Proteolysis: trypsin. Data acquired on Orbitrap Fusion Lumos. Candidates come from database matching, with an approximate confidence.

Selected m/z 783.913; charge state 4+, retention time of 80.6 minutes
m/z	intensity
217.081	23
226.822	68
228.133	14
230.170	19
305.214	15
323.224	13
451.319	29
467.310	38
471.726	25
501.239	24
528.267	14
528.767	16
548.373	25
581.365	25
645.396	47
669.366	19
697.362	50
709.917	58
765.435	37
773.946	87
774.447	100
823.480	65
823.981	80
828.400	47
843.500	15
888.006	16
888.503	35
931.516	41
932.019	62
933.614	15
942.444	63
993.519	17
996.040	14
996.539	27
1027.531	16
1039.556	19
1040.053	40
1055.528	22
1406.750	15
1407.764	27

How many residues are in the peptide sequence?
The peptide has 24 residues.

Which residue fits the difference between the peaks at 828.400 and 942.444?
The match is asparagine (N): gap 114.044, residue mass 114.043.

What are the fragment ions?
217.081 int. SE, 228.133 int. NL, 305.214 tag ion, 467.310 y(5)²⁺, 471.726 b(8)²⁺, 501.239 b(4), 528.267 b(9)²⁺, 528.767 b(9)²⁺ iso1, 581.365 y(7)²⁺, 645.396 y(8)²⁺, 669.366 a(6), 697.362 b(6), 709.917 y(9)²⁺, 765.435 y(10)-NH3²⁺, 773.946 y(10)²⁺, 774.447 y(10)²⁺ iso1, 823.480 y(11)²⁺, 823.981 y(11)²⁺ iso1, 828.400 b(7), 888.006 y(12)²⁺, 931.516 y(13)²⁺, 932.019 y(13)²⁺ iso1, 933.614 y(5), 942.444 b(8), 996.040 y(14)²⁺, 996.539 y(14)²⁺ iso1, 1027.531 a(9), 1039.556 y(15)²⁺, 1040.053 y(15)²⁺ iso1, 1055.528 b(9)

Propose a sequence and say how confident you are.
TNREPVMNLSESEVQEQLDNLVK[+304.2071]R
Assignment confidence: secure
Other contenders: none in contention

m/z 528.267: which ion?
The ion b(9)²⁺ gives the peak at m/z 528.267; it corresponds to the first 9 residues (TNREPVMNL), charge 2+.

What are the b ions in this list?
b4, b6, b7, b8 and b9.

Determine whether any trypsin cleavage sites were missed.
After R3 and K23; 2 in total.

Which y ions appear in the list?
y5, y7, y8, y9, y10, y11, y12, y13, y14 and y15.